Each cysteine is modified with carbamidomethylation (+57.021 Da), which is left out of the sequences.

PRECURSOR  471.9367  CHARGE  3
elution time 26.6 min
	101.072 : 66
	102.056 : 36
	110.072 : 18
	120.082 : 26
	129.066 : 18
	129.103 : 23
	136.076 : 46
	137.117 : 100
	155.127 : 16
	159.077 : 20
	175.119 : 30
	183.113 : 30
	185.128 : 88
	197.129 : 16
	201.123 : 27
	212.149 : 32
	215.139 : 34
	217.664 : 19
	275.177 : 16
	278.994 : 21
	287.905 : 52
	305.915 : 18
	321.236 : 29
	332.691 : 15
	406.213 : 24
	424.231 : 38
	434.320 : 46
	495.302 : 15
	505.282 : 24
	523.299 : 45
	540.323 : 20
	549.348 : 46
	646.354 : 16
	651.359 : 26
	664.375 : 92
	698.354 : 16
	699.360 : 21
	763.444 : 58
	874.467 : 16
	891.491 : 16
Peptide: K(+8)GTEVQVDDIK(+8)R(+10) (confidence 99%)
PTMs: a heavy SILAC label on K1, a heavy SILAC label on K11 and a heavy SILAC label on R12; Molecular formula: C40[13C]18H102N10[15N]8O21; Calculated mass: 1412.7834 Da; Precursor mass error: +3.5 ppm; Bonds covered: 8 of 11; From protein: RuvB-like 2 (RUVBL2, Q9Y230); Protein positions: 417-428; Measured neutral mass: 1412.788 Da
What each peak is: imm Q 101.072; imm E 102.056; internal GT 159.077; y1 185.128; y3 2+ 217.664; y4 2+ 275.177; y2 321.236; y5 2+ 332.691; b4-H2O 406.213; b4 424.231; y3 434.320; a5 495.302; b5-H2O 505.282; b5 523.299; y4 549.348; y5-H2O 646.354; b6 651.359; y5 664.375; y6 763.444; y7-NH3 874.467; y7 891.491

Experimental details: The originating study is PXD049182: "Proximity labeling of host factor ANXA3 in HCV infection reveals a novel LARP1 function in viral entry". Digestion of the proteins employed trypsin. Instrument: Q Exactive, HCD.